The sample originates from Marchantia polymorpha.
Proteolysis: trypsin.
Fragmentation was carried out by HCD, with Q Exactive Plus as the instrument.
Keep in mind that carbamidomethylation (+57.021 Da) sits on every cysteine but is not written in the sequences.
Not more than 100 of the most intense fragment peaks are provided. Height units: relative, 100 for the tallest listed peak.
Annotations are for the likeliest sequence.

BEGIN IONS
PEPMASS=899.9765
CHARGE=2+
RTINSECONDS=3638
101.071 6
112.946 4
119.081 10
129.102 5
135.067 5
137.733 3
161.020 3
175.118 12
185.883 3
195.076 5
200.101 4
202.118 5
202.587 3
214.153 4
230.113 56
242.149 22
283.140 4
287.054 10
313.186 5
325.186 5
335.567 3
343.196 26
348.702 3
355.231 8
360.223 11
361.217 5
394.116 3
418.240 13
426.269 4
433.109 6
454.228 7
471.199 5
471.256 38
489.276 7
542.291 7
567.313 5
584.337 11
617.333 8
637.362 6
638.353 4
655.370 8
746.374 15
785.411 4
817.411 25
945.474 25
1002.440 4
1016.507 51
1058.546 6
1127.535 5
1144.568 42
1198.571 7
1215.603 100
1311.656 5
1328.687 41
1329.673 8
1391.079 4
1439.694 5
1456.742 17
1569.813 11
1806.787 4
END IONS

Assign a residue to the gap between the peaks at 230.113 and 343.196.
Between the peaks lies a gap of 113.083, matching leucine or isoleucine (L/I), for which the residue mass is 113.084.

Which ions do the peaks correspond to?
Imm-Q (101.071), y1 (175.118), internal AQ (200.101), a2 (202.118), internal QL-CO (214.153), b2 (230.113), internal QL (242.149), internal QIA (313.186), b3-H2O (325.186), b3 (343.196), internal LQI (355.231), y3 (361.217), y4 (418.240), internal LQIA (426.269), b4-NH3 (454.228), b4 (471.256), y5 (489.276), b5-NH3 (567.313), b5 (584.337), y6 (617.333), b6-H2O (637.362), b6-NH3 (638.353), b6 (655.370), y7 (746.374), y15++ (785.411), y8 (817.411), y9 (945.474), y10 (1016.507), y11-NH3 (1127.535), y11 (1144.568), y12-NH3 (1198.571), y12 (1215.603), y13-NH3 (1311.656), y13 (1328.687), y14 (1456.742), y15 (1569.813)

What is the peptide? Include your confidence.
  TQLQIAQAQAEQAGSVR, 99%

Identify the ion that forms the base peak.
m/z 1215.603 is identified as y12, representing the last 12 residues (AQAQAEQAGSVR), charge 1+.

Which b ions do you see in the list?
b2, b3, b4, b5 and b6.

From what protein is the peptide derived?
CID domain-containing protein (AXG93_3545s1040, A0A176VVV9), residues 288 to 304 (shared; other genes: 1).